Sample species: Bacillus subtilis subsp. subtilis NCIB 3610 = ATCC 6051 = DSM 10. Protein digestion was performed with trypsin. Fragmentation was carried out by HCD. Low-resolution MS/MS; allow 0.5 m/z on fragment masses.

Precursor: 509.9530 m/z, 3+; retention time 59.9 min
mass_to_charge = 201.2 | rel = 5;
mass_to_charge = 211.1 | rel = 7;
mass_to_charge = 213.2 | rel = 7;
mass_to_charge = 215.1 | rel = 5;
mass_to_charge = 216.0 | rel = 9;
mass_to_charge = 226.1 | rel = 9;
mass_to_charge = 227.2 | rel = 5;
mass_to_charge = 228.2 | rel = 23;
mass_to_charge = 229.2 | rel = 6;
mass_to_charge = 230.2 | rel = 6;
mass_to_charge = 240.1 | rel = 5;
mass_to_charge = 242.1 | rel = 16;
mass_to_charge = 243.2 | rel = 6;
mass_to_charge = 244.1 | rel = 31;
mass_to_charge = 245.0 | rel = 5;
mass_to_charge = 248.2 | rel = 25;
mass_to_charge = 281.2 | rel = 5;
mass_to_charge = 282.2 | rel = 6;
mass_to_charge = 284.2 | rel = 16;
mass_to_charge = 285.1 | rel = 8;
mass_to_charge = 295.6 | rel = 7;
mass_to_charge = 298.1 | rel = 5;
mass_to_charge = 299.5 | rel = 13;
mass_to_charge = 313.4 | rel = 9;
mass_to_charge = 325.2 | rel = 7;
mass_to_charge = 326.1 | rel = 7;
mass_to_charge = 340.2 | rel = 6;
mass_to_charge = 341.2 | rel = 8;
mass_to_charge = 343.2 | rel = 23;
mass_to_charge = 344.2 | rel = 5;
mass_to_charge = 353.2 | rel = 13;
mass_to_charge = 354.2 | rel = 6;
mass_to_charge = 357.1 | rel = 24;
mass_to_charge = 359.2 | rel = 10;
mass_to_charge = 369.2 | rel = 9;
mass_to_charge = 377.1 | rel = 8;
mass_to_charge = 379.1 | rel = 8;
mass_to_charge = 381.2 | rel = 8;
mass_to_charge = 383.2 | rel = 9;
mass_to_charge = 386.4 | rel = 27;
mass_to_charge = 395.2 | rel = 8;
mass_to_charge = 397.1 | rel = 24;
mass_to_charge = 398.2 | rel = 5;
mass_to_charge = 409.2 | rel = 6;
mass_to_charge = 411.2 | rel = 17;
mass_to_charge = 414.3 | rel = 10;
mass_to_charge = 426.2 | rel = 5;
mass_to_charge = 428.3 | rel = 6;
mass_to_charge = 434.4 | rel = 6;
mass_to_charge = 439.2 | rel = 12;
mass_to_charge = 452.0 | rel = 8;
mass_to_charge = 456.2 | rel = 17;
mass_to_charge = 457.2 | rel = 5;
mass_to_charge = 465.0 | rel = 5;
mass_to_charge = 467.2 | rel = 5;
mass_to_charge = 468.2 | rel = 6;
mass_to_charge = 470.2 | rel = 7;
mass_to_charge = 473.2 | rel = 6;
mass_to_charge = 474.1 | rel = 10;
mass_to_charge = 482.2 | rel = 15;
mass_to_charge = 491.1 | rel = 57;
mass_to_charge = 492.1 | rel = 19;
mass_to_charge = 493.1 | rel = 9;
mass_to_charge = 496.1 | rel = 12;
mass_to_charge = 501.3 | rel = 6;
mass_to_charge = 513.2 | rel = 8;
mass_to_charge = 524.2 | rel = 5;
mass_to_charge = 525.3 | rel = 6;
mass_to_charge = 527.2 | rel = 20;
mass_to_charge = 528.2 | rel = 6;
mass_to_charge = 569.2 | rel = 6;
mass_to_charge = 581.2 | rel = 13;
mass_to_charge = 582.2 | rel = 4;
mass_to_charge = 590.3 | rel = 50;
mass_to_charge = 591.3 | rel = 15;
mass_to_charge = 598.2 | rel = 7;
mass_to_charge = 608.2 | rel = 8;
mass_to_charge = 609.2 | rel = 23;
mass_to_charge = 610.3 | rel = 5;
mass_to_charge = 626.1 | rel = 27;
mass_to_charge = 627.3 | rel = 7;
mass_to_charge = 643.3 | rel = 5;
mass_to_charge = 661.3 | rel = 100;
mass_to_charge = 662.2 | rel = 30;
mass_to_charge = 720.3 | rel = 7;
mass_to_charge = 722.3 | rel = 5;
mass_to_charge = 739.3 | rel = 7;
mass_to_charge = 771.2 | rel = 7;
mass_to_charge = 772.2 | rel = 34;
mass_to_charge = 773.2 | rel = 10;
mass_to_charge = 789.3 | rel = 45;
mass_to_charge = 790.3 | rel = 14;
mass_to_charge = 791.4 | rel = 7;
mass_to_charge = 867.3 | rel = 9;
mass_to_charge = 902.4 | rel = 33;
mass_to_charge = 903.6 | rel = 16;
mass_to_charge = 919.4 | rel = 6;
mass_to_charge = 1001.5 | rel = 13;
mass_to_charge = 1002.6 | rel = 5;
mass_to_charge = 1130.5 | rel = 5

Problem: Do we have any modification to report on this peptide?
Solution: No.

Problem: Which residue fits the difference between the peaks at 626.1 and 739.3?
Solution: Delta = 113.2; match: leucine or isoleucine (L/I) (residue mass 113.1).

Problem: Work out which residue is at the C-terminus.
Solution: K (lysine).

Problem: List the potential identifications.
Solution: GLLNEVLQAVNETK
Chance of being right: 99%

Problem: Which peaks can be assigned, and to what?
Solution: 248.2 y2; 284.2 b3; 377.1 y3; 381.2 b4-NH3; 395.2 y7²⁺; 473.2 y4-H2O; 474.1 y4-NH3; 491.1 y4; 492.1 y4 isotope; 501.3 y9²⁺; 527.2 b5; 528.2 b5 isotope; 590.3 y5; 591.3 y5 isotope; 608.2 b6-H2O; 609.2 b6-NH3; 610.3 b6-NH3 isotope; 626.1 b6; 627.3 b6 isotope; 661.3 y6; 662.2 y6 isotope; 722.3 b7-NH3; 739.3 b7; 789.3 y7; 790.3 y7 isotope; 867.3 b8; 902.4 y8; 903.6 y8 isotope; 1001.5 y9; 1002.6 y9 isotope; 1130.5 y10

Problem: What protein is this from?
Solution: GTP pyrophosphokinase (relA, O54408), residues 670 to 683.

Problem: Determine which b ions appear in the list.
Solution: b3, b5, b6, b7 and b8.

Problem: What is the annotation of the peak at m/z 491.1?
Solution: Assignment for m/z 491.1: y4, i.e. the last 4 residues (NETK), charge 1+.

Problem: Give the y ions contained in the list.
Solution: y2, y3, y4, y5, y6, y7, y8, y9 and y10.